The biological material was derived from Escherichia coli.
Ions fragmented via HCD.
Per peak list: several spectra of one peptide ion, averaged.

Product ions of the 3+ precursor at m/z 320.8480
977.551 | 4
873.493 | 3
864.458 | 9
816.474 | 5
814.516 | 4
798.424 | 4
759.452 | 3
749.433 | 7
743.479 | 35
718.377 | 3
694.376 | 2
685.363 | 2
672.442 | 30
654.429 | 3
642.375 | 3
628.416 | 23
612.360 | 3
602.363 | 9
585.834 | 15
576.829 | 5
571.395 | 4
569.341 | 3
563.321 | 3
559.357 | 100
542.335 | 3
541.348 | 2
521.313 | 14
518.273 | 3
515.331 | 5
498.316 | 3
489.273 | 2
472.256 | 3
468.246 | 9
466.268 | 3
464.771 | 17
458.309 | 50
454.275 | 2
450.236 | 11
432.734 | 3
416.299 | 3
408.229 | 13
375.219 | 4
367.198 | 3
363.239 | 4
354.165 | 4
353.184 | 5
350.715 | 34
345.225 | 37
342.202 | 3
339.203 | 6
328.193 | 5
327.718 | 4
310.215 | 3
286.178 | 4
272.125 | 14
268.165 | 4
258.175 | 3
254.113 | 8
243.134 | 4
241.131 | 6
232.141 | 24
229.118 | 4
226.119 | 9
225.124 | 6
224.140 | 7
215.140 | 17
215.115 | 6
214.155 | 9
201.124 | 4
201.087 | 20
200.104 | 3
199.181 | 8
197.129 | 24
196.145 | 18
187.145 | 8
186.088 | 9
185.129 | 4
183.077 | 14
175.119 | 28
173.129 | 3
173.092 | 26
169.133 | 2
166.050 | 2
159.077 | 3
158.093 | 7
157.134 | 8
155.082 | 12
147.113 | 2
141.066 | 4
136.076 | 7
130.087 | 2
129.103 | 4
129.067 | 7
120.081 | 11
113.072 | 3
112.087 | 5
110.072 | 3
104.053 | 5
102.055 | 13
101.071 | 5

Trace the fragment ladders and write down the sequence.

Taking the precursor at m/z 320.8480 with its charge of 3+, we get a neutral mass of 959.522 Da.

y ladder, starting at 19.018 for water plus a proton, read from the C-terminus:
y1 175.119: +156.101 = R
y2 232.141: +57.022 = G
y3 345.225: +113.084 = L/I
y4 458.309: +113.084 = L/I
y5 571.395: +113.086 = L/I
y6 628.416: +57.021 = G
Step from the final y ion to the whole peptide (MH+): 332.11 = an open gap

b ions: N-terminus first, starting mass one proton (1.007):
b(n) 129.067: +128.060 = a gap (could be Q, or A + G, in either order)
b(n) 186.088: +57.021 = G

Between the cleavages of b 186.088 and y 628.416, by the precursor mass: 147.03 = M(+15.99)

Partial sequence: [gap 128.060]GM[+15.9949]GLLLGR. L = Leu or Ile.

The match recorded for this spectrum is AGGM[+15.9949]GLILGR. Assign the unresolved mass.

AG weighs 128.059, for the gap of 128.060.
The whole peptide comes to 959.522 Da, against 959.522 measured.

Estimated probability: 99%
Fragment annotation: y1 (175.119), y2 (232.141), y3 (345.225), y4 (458.309), y5 (571.395), y6 (628.416), b2 (129.067), b3 (186.088), y2-NH3 (215.115), y8-NH3^2 (408.229), a2 (101.071), a3 (158.093), imm M (104.053), imm R-NH3 (112.087)